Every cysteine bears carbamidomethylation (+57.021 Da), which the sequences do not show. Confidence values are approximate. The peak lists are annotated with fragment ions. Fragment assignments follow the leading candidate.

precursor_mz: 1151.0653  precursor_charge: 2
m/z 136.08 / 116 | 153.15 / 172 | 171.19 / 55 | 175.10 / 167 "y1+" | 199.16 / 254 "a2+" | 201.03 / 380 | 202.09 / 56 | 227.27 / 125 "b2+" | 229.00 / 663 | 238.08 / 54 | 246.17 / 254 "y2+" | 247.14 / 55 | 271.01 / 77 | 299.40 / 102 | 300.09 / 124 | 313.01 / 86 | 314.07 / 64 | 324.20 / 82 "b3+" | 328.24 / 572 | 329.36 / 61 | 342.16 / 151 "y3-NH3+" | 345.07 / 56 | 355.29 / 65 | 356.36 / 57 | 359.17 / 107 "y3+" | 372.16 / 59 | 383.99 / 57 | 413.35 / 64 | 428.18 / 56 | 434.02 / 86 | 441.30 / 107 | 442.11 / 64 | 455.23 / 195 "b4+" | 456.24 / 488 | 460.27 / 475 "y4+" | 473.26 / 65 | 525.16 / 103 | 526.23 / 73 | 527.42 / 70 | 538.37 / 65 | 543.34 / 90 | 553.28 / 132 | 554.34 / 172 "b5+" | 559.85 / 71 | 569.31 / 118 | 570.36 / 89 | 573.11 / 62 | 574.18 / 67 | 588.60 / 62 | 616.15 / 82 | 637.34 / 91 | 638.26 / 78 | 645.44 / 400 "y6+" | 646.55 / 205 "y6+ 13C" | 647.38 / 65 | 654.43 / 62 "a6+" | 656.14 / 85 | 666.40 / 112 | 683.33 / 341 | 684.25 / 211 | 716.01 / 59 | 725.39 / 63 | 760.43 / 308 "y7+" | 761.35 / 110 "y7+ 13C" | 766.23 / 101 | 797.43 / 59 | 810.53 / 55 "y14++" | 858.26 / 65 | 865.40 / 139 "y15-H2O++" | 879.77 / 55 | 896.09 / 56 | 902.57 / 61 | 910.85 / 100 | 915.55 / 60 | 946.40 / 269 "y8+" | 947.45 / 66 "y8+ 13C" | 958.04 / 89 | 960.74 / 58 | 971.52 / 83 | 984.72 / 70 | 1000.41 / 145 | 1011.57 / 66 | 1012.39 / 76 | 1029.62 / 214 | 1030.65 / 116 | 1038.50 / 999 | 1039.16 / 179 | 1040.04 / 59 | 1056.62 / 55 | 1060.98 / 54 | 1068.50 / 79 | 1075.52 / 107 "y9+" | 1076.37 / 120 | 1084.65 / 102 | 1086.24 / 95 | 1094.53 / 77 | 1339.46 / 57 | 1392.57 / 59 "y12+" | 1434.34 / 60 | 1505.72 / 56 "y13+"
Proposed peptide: LLPMVQNLSDDEWDGQTIAR
Estimated probability: 99%
Molecular formula: C99H157N27O34S
Precursor error: +2.3 ppm
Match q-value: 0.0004

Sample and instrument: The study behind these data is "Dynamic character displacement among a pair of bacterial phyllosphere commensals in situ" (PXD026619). Species listed for the study: Rhizobium sp. Leaf68 and Sphingomonas sp. Leaf257. Protease: trypsin. Recorded with HCD fragmentation (instrument: Orbitrap Fusion). Fragment masses are of low resolution, good to about 0.5 m/z.